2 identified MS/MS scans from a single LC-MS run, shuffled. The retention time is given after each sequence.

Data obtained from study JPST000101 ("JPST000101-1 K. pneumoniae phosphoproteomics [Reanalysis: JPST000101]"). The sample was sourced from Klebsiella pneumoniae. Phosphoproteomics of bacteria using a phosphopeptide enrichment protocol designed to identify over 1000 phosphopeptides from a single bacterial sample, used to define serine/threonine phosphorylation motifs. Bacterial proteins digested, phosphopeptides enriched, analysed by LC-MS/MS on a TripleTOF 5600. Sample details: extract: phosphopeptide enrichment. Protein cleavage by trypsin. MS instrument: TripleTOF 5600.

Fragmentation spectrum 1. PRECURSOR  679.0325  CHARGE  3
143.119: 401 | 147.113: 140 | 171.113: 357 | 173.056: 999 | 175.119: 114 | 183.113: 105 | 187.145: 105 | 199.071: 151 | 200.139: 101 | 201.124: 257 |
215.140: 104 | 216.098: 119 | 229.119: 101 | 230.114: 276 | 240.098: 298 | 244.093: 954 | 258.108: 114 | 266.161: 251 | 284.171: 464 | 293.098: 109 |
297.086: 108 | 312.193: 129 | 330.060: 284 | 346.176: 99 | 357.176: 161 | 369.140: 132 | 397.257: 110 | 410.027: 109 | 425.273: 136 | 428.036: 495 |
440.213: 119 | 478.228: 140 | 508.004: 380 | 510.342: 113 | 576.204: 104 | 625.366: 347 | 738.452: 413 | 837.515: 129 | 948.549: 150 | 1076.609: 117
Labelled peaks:
173.056	b2+
244.093	b3+
284.171	y2+
738.452	y6+
625.366	y5+
240.098	internal QE-H2O
230.114	internal TQ
201.124	internal EV-CO
266.161	y2-H2O+
357.176	b4+
948.549	y8-NH3+
147.113	y1+
837.515	y7+
440.213	b5-H2O+
216.098	a3+
1076.609	y9-NH3+
258.108	internal QE
510.342	y4+
397.257	y3+
187.145	internal LT-CO
215.140	internal LT
229.119	internal EV
Peptide matches:
  DGALTQQEVQQVIDLLHK | 0.99
RT: 67.9 min

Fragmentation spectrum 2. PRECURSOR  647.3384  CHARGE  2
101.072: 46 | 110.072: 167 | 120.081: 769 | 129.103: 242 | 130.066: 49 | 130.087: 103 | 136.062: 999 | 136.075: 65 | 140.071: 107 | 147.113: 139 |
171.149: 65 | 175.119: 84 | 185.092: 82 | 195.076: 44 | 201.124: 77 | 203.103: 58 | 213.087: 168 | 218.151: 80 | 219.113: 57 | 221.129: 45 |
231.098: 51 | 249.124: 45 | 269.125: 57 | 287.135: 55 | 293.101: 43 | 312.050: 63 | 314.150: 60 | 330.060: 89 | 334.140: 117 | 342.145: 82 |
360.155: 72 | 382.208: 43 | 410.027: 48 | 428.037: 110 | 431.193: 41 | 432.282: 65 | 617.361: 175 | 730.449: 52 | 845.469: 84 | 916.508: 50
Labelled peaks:
120.081	F immonium
129.103	y1-H2O+
617.361	y6+
213.087	b2-H2O+
147.113	y1+
334.140	internal FAD
130.087	y1-NH3+
845.469	y8+
218.151	y2+
201.124	y2-NH3+
360.155	b3-H2O+
432.282	y4+
203.103	a2+
219.113	internal FA
269.125	internal GQT-H2O
287.135	internal GQT
730.449	y7+
231.098	b2+
916.508	y9+
101.072	Q immonium
249.124	internal TF
221.129	internal TF-CO
431.193	b4-H2O+
Peptide matches:
  ETFADIGQTIAK | 0.99
RT: 49.4 min